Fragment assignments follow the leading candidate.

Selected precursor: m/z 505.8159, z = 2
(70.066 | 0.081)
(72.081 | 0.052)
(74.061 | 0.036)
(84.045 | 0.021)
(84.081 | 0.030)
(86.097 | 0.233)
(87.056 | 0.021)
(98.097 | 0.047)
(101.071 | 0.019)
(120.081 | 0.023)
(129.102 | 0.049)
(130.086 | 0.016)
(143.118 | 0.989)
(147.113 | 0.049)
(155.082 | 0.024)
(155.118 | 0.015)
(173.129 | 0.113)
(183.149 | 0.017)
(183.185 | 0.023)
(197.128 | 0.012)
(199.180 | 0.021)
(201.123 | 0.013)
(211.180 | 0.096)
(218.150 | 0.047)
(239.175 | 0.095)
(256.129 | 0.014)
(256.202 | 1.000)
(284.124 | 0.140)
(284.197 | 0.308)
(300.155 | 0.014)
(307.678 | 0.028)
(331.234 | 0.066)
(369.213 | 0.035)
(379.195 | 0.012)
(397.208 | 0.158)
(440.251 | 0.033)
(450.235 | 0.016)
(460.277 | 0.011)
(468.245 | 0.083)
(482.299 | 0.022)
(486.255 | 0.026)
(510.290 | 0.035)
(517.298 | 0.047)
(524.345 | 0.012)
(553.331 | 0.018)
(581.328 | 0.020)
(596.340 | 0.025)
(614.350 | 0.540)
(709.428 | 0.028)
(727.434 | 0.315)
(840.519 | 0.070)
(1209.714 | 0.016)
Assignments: 147.11 is y1; 517.30 is y4; 614.35 is y5; 307.68 is y5(2+); 727.43 is y6; 840.52 is y7; 284.20 is b2; 129.10 is y1-H2O; 130.09 is y1-NH3; 596.34 is y5-H2O; 709.43 is y6-H2O; 143.12 is a1; 256.20 is a2; 468.25 is int PEIQ; 70.07 is immonium P; 84.05 is immonium E-H2O; 84.08 is immonium K-NH3; 86.10 is immonium L/I; 101.07 is immonium Q
Interpretation: [Carbamidomethyl]-IIIPEIQK 85%
Matched intensity: 75%
Bond coverage: 5 of 7
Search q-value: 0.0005
Taxon: Mus musculus
Observed mass: 1009.617 Da
Stretches of unproven order: E5-Q7

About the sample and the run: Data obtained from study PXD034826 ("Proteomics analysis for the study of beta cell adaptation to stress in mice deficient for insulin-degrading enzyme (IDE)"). Sample: Mus musculus. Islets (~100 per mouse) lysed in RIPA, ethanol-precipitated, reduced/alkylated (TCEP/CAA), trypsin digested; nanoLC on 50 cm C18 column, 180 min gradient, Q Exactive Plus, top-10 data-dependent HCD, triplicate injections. Sample conditions: strain: NOD; material: pancreatic islets. Digest: trypsin. Charge deconvolution was applied to those fragments whose charge was readable.